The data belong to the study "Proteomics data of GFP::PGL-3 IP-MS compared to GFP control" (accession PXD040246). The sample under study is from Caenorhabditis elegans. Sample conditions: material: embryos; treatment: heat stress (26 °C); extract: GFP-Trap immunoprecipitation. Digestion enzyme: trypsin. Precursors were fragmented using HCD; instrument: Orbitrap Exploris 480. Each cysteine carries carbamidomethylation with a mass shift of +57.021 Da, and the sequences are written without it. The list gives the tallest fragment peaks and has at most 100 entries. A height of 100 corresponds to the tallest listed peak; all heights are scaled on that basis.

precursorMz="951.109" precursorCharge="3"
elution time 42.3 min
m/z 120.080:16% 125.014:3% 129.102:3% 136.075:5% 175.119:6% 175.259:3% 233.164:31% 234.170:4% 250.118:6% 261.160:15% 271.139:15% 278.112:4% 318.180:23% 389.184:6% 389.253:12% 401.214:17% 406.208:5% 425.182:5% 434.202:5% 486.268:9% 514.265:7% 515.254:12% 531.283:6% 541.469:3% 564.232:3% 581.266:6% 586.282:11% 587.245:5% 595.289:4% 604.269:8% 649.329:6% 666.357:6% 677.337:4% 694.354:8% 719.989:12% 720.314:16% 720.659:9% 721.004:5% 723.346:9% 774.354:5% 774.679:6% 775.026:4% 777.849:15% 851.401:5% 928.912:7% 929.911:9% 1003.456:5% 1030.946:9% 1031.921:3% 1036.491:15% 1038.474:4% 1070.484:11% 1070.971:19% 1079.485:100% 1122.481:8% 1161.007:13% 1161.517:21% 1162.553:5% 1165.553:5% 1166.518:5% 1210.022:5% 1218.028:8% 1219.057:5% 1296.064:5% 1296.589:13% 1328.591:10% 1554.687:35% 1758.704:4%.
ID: FIGVNYPGFSNTPEYEGQQHANPER (99%)
PTMs: none; Chemical formula: C127H179N35O41; Calculated mass: 2850.2998 Da; Explained intensity: 71%; Measured neutral mass: 2850.305 Da; Stretches of unproven order: F1-I2, G8-F9, S10-T12, P13-E14, Y15-E16, G17-Q18, H20-A21, P23-E24
Labelled peaks: y1 = 175.119, y3 = 401.214, y4 = 515.254, y6 = 723.346, y7 = 851.401, y9 = 1036.491, y11 = 1328.591, y13 = 1554.687, y13++ = 777.849, y16++ = 928.912, y18++ = 1030.946, y19++ = 1079.485, y20++ = 1161.007, y21++ = 1218.028, y23++ = 1296.064, b2 = 261.160, b3 = 318.180, b5 = 531.283, b6 = 694.354, y12-H2O++ = 720.314, y19-H2O++ = 1070.484, y19-NH3++ = 1070.971, b5-NH3 = 514.265, b6-NH3 = 677.337, a2 = 233.164, a6 = 666.357, NY-CO internal = 250.118, GVN internal = 271.139, NY internal = 278.112, GVNY internal = 434.202, PGFSNT internal = 604.269, imm. F = 120.080, imm. Y = 136.075, y20++ iso1 = 1161.517